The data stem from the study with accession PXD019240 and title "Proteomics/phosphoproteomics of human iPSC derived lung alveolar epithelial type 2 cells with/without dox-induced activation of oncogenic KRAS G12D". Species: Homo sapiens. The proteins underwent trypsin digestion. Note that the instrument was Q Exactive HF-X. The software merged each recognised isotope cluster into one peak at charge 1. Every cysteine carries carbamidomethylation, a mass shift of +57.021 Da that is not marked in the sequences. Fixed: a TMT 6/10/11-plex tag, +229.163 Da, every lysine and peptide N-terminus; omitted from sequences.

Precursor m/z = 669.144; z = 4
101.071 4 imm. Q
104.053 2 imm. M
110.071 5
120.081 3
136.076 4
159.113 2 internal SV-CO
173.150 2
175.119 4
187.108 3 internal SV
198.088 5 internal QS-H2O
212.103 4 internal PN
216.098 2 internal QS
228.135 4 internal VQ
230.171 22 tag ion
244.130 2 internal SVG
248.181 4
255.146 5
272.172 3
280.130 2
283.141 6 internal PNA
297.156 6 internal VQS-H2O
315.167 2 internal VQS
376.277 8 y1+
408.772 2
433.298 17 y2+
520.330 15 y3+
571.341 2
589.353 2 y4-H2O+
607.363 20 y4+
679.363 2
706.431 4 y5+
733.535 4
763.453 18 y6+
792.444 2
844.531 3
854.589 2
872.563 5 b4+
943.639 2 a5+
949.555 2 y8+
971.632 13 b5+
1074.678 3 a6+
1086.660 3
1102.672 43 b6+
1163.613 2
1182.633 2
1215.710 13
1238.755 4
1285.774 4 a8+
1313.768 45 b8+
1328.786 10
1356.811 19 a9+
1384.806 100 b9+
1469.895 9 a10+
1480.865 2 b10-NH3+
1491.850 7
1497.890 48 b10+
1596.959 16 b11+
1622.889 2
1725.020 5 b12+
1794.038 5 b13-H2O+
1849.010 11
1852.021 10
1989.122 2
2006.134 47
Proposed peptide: EGVKVMPNAIVQSVGVSSGK (high)
Calculated mass: 2672.5504 Da
Share of listed intensity explained: 74%
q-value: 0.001
From protein: Apoptosis-inducing factor 1, mitochondrial (AIFM1, O95831)
Protein's organism: Homo sapiens